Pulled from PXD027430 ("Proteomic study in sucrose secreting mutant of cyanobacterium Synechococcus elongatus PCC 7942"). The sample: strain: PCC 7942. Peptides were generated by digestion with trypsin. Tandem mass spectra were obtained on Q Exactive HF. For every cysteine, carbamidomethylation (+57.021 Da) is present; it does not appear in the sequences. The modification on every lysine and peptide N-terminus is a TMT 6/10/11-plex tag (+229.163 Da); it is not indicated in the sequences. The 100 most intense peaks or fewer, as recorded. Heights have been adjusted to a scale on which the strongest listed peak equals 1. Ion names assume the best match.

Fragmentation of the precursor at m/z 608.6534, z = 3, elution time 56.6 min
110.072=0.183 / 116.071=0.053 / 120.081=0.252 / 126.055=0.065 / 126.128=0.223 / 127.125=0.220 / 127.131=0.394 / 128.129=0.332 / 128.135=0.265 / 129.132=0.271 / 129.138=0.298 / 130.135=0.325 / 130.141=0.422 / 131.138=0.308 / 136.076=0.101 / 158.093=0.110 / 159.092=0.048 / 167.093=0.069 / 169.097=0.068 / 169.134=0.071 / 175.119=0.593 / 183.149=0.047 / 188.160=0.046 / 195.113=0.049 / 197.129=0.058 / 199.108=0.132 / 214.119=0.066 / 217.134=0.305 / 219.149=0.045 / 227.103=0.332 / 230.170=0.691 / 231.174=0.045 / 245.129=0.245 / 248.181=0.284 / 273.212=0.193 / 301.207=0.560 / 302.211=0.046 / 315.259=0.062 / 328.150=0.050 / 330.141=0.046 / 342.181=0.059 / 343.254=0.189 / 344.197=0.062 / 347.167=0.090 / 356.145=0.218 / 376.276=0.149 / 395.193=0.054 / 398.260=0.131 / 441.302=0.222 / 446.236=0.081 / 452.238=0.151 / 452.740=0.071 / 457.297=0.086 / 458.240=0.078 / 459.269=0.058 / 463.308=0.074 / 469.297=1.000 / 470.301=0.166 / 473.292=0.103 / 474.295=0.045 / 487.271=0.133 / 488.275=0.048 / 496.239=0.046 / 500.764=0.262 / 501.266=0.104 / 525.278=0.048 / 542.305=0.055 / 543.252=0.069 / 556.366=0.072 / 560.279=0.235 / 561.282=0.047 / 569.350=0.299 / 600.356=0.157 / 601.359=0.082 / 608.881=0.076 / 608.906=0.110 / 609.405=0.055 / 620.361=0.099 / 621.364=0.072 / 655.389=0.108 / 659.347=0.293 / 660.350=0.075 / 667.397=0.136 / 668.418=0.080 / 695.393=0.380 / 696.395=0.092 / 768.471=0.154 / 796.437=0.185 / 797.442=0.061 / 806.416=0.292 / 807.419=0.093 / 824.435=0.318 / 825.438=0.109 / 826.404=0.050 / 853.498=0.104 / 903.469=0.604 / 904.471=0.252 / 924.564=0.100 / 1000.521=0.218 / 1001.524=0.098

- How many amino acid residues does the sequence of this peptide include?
  Its length is 15 residues.

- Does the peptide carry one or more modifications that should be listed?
  Nope.

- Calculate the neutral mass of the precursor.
  The m/z less the proton mass (1.00728), all multiplied by 3, is 1822.938 Da.

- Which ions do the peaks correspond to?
  b3 = 469.297, whole tag = 230.170, y8 = 903.469, y1 = 175.119, b1 = 301.207, reporter ion = 130.141, reporter ion = 127.131, b5 = 695.393, reporter ion = 128.129, PE internal = 227.103, reporter ion = 130.135, b6 = 824.435, reporter ion = 131.138, PF-CO internal = 217.134, reporter ion = 129.138, y6 = 659.347, y7 = 806.416, reporter ion = 129.132, reporter ion = 128.135, y9++ = 500.764, y8 isotope = 904.471, immonium F = 120.081, PF internal = 245.129, y5 = 560.279, reporter ion = 126.128, a3 = 441.302, reporter ion = 127.125, PEE internal = 356.145, y9 = 1000.521, a1 = 273.212, a6 = 796.437, b3 isotope = 470.301, y8++ = 452.238, a5 = 667.397, PE-CO internal = 199.108, b2 = 398.260, y1-NH3 = 158.093, b6 isotope = 825.438, y9++ isotope = 501.266, y9 isotope = 1001.524, y7 isotope = 807.419, b5 isotope = 696.395, y3 = 347.167, y4 = 446.236, PFVN internal = 458.240, y6 isotope = 660.350, y8++ isotope = 452.740, y5-NH3 = 543.252, PA internal = 169.097, VN internal = 214.119, PFV internal = 344.197, a6 isotope = 797.442, PPF internal = 342.181, PAPE internal = 395.193, PP internal = 195.113, y5 isotope = 561.282, b1 isotope = 302.211, y3-NH3 = 330.141, whole tag isotope = 231.174

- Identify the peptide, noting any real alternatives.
  1) APAPEEPPFVNVGDR - very strong, 99%